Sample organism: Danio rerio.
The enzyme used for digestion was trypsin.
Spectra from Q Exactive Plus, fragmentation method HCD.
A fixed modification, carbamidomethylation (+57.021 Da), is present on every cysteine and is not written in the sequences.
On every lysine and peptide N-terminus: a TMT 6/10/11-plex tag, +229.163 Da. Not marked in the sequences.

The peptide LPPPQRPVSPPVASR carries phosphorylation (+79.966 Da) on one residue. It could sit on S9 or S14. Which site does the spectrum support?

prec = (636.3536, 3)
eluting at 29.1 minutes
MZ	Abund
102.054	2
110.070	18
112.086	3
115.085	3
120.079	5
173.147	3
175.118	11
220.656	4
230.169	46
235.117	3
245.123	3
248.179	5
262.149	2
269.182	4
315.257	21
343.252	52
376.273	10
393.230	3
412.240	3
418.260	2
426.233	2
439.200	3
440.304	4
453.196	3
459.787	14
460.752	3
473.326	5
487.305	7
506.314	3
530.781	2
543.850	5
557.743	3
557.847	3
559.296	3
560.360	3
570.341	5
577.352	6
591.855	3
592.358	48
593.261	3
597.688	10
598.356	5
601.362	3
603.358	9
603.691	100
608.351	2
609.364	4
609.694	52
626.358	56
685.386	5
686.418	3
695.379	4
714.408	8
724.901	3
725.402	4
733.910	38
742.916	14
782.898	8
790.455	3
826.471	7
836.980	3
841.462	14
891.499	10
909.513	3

The site that agrees with y2 at 262.149 and y6 at 626.358 is S9 and not S14. So it is S9: LPPPQRPVS[Phospho]PPVASR.

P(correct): 99%
Annotated peaks: 175.118 y1; 262.149 y2; 626.358 y6; 782.898 y14^2; 343.252 b1; 440.304 b2; 459.787 b6^2; 557.847 b8^2; 245.123 y2-NH3; 608.351 y6-H2O; 695.379 y7-H3PO4; 891.499 y9-H3PO4; 685.386 y13-H3PO4^2; 733.910 y14-H3PO4^2; 592.358 b9-H3PO4^2; 315.257 a1; 603.691 p-H3PO4^3; 112.086 immonium R-NH3; 230.169 cleaved tag